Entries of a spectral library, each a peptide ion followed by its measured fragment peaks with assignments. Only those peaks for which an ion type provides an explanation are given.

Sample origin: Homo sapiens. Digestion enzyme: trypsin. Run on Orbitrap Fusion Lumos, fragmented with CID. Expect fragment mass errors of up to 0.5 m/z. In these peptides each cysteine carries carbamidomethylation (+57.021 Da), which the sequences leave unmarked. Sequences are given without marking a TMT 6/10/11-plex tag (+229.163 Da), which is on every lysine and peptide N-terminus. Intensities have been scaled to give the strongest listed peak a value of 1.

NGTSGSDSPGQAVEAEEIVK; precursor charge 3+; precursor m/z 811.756
376.24 0.42 (y1)
457.28 0.03 (y2-18)
475.31 0.53 (y2)
476.29 0.02 (y2 iso1)
502.27 0.03 (b3)
588.41 0.16 (y3)
644.82 0.11 (b12(2+))
685.35 0.03 (b13-18(2+))
694.36 0.13 (b13(2+))
717.45 0.12 (y4)
758.85 0.10 (b14(2+))
793.53 0.03 (y13(2+))
794.39 0.13 (b15(2+))
846.47 0.06 (y5)
848.41 0.05 (b7)
859.00 0.15 (b16(2+))
917.49 0.06 (y6)
923.47 0.43 (b17(2+) or y16(2+))
935.44 0.15 (b8)
971.04 0.06 (b18-18(2+))
980.05 0.95 (b18(2+))
1020.59 0.05 (b19-18(2+))
1029.55 1.00 (b19(2+))
1046.62 0.07 (y7)
1217.55 0.08 (b11)
1288.53 0.06 (b12)
1387.61 0.15 (b13)
1516.66 0.07 (b14)
1587.69 0.04 (b15)
Est. probability: 0.99

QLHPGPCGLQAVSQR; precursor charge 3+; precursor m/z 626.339
358.22 0.05 (b1)
381.75 0.07 (b5(2+))
390.22 0.10 (y3)
471.33 0.11 (b2)
489.26 0.07 (y4)
558.27 0.38 (y10(2+))
560.29 0.14 (y5)
580.42 0.16 (a3)
595.26 0.11 (b9(2+))
608.37 1.00 (b3)
609.36 0.10 (b3 iso1)
635.39 0.54 (y12(2+))
659.37 0.07 (b10(2+))
688.37 0.15 (y6)
694.72 0.09 (b11(2+) or y13-18(2+))
762.48 0.08 (b5)
858.46 0.16 (y8)
1018.45 0.05 (y9)
1115.51 0.08 (y10)
1172.52 0.05 (y11)
Est. probability: 0.99

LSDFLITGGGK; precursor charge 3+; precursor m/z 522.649
324.75 0.32 (y5(2+))
372.23 0.03 (y6-18(2+))
376.29 0.11 (y1)
381.33 0.07 (y6(2+))
403.33 0.07 (b5(2+))
433.34 0.26 (y2)
459.85 0.46 (b6(2+))
490.35 0.56 (y3)
491.31 0.08 (y3 iso1)
501.36 0.15 (b7-18(2+))
510.42 1.00 (b7(2+))
516.70 0.36 (prec-18(3+))
529.74 0.26 (b8-18(2+))
538.87 0.08 (b8(2+))
547.33 0.53 (y4)
548.30 0.05 (y4 iso1)
558.37 0.02 (b9-18(2+))
567.39 0.45 (b9(2+))
595.91 0.18 (b10(2+))
648.40 0.20 (y5)
649.32 0.03 (y5 iso1)
692.35 0.05 (b4)
805.44 0.30 (b5)
806.46 0.05 (b5 iso1)
918.54 0.21 (b6)
919.49 0.05 (b6 iso1)
Est. probability: 0.99

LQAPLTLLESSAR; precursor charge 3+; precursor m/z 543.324
246.16 0.06 (y2)
331.78 0.03 (y6(2+))
333.16 0.17 (y3)
388.19 0.03 (y7(2+))
418.27 0.09 (b6-18(2+))
420.22 0.26 (y4)
427.32 0.13 (b6(2+))
438.79 0.05 (y8(2+))
471.33 0.03 (b2)
474.84 1.00 (b7-18(2+))
483.86 0.55 (b7(2+))
514.29 0.03 (a3)
531.36 0.28 (b8-18(2+))
537.29 0.16 (prec-18(3+))
549.23 0.20 (y5)
550.24 0.03 (y5 iso1)
604.96 0.34 (b9(2+))
644.33 0.04 (y6-18)
648.47 0.26 (b10(2+))
662.35 0.34 (y6)
663.28 0.05 (y6 iso1)
682.98 0.17 (b11-18(2+))
691.89 0.03 (b11(2+))
718.50 0.05 (b12-18(2+))
752.45 0.06 (b5)
775.32 0.04 (y7)
835.49 0.06 (b6-18)
853.48 0.09 (b6)
876.43 0.03 (y8)
966.57 0.11 (b7)
Est. probability: 0.99